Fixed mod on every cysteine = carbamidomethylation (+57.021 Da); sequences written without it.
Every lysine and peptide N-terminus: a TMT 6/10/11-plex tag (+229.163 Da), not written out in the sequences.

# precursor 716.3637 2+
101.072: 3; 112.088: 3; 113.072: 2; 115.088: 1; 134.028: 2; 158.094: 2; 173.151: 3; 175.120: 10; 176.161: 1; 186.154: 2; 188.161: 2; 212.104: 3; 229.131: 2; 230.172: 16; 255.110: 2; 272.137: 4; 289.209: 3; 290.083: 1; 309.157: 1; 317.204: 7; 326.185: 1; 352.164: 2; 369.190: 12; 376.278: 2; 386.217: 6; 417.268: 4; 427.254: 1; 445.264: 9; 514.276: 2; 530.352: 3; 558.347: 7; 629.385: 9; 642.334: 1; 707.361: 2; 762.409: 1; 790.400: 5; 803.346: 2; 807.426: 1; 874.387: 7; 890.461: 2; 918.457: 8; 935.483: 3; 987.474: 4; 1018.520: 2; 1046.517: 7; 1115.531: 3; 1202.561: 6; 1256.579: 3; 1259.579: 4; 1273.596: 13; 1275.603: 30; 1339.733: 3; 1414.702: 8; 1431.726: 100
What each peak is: 101.072 [imm Q], 112.088 [imm R-NH3], 158.094 [y1-NH3], 175.120 [y1], 230.172 [tag ion], 272.137 [y2-NH3], 289.209 [a1], 317.204 [b1], 369.190 [y3-NH3], 386.217 [y3], 417.268 [a2], 427.254 [b2-H2O], 445.264 [b2], 514.276 [y4], 530.352 [a3], 558.347 [b3], 629.385 [b4], 707.361 [parent-H2O++], 803.346 [y6], 874.387 [y7], 890.461 [a6], 918.457 [b6], 987.474 [y8], 1018.520 [a7], 1046.517 [b7], 1115.531 [y9], 1431.726 [parent]
Top candidate: SQIACQ[+0.9840]QPNR
Probability correct: 0.98
Modifications: deamidation on Q6
Calculated mass: 1430.7139 Da
Precursor error: -0.7 ppm
Matched intensity: 69%
Bond coverage: 7 of 9
Taxon: Cupriavidus necator
Precursor neutral mass: 1430.713 Da

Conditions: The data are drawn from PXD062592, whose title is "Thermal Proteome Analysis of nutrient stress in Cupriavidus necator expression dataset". This one is from Cupriavidus necator H16. Conditions of this sample: strain: H16; material: cells. Protein digestion was performed with trypsin. The mass spectrometer used for acquisition was Q Exactive. Fragment peaks have been charge-reduced to 1+ wherever their charge could be determined.